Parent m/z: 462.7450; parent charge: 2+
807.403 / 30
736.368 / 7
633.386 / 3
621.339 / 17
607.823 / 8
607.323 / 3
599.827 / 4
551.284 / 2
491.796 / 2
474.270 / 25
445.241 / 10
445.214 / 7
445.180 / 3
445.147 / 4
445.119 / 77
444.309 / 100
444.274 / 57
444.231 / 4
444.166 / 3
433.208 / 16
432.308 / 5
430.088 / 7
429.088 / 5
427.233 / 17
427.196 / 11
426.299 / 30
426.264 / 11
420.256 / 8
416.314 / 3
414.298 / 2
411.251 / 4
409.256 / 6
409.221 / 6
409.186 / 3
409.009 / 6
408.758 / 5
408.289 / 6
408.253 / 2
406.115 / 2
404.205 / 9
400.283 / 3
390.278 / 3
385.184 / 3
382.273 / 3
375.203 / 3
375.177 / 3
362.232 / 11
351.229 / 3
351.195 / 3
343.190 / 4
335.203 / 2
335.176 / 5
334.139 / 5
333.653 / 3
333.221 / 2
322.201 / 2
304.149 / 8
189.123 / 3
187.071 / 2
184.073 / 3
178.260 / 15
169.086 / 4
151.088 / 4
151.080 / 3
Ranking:
- VQFVFDAV | very high
PTMs: none | Molecular formula: C45H65N9O12 | Mass error: +0.2 ppm | Matched intensity: 17% | Neutral mass: 923.475 Da
Explained peaks: y2 = 189.123, y3 = 304.149, b3 = 375.203, b4 = 474.270, b5 = 621.339, b6 = 736.368, b7 = 807.403, y4-18 = 433.208

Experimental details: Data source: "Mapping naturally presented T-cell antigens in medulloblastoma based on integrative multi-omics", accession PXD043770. Taxon: Homo sapiens. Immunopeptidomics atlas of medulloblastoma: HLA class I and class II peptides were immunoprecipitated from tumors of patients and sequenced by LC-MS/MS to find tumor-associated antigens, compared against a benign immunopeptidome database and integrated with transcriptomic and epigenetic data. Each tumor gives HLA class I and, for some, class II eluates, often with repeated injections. Experimental condition: material: brain tumor tissue; clinical group: medulloblastoma; extract: HLA class I immunoprecipitation (W6/32). Take into account that no protease digestion was applied to these peptides. Peptides were fragmented with CID and the spectra were recorded on Orbitrap Fusion Lumos.